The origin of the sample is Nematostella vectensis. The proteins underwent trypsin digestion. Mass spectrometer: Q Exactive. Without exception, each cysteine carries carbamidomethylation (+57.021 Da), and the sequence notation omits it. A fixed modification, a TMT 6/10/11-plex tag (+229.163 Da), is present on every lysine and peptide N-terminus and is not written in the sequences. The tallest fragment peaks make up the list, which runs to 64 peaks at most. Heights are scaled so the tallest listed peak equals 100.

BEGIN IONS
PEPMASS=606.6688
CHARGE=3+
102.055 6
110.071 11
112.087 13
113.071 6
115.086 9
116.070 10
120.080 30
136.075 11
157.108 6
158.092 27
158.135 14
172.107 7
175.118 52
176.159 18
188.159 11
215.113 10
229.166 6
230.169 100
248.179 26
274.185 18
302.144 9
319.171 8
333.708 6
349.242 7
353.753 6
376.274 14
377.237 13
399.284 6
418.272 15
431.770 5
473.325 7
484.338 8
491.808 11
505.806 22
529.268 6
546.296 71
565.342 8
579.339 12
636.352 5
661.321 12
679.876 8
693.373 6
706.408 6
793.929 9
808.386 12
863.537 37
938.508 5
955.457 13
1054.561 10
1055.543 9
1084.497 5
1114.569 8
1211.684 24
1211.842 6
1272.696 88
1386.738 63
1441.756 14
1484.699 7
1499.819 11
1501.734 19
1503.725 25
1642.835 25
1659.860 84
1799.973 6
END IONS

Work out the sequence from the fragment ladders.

The precursor sits at m/z 606.6688 with charge 3+, so the neutral mass is 1816.985 Da.

Here is the y series, read from the C-terminus and starting from water plus a proton (19.018):
y1 175.118: +156.100 = R
y3 319.171: +144.053 = a gap that could be G + S
y5 546.296: +227.125 = a gap that could be A + R, or L/I + N, or Q + V
y6 661.321: +115.025 = D
y7 808.386: +147.065 = F
y8 955.457: +147.071 = F
y9 1084.497: +129.040 = E
y10 1441.756: +357.259 = K(+229.16)
Remaining mass between the last y ion and MH+: 376.24 = F with the terminal +229.16

From the N-terminus, the b series, with one proton (1.007) as its origin:
b1 377.237: +376.230 = F with the terminal +229.16
b3 863.537: +486.300 = a gap that could be E + K(+229.16)
b(n) 1272.696: +409.159 = an unread stretch
b(n) 1386.738: +114.042 = N
b(n) 1499.819: +113.081 = L/I
End of the b ladder to MH+ - H2O: 300.16 = an unread stretch

These steps get as far as FKEFFDNL(144.053 Da)R, leaving the gaps open. Leu and Ile weigh the same, so both are written L.

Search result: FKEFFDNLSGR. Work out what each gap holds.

144.053 Da is SG, whose residues add up to 144.053.
Peptide mass: 1816.988 Da (calculated).

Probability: 0.99
Assigned peaks: y1 = 175.118, y3 = 319.171, y5 = 546.296, y6 = 661.321, y7 = 808.386, y8 = 955.457, y9 = 1084.497, y10 = 1441.756, b1 = 377.237, b3 = 863.537, b4(2+) = 505.806, b5(2+) = 579.339, b6 = 1272.696, b7 = 1386.738, b8 = 1499.819, b9(2+) = 793.929, y1-H2O = 157.108, y1-NH3 = 158.092, y2-NH3 = 215.113, y3-NH3 = 302.144, y5-NH3 = 529.268, a1 = 349.242, immonium E = 102.055, immonium R-NH3 = 112.087, immonium F = 120.080, cleaved tag = 230.169